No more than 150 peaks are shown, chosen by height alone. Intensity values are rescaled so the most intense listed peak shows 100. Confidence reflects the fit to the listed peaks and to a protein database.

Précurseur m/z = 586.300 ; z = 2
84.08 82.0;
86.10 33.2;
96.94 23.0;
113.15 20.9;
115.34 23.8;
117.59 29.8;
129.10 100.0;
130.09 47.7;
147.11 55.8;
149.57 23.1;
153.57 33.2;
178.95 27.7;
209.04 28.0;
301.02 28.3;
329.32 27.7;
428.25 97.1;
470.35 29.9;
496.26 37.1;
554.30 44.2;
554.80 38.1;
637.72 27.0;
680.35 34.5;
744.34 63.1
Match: M[Oxidation]QQRPSPPSK 0.60
Neutral mass: 1170.585 Da
Ion assignments: immonium K-NH3 at 84.08, y1-H2O at 129.10, y1-NH3 at 130.09, y1 at 147.11, y4 at 428.25, b4-CH4SO at 496.26, p-CH4SO++ at 554.30, p-CH4SO++ isotope at 554.80, b6-CH4SO at 680.35, b6 at 744.34

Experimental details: This sample is of Nitrospira moscoviensis origin. Recorded for this sample: strain: M-1; genome: NZ_CP011801.1; material: cells; medium: NOB mineral salts medium with nitrite; setting: membrane bioreactor, steady state; extract: membrane protein fraction (DDM solubilised). Digestion: trypsin. Which instrument? Q Exactive.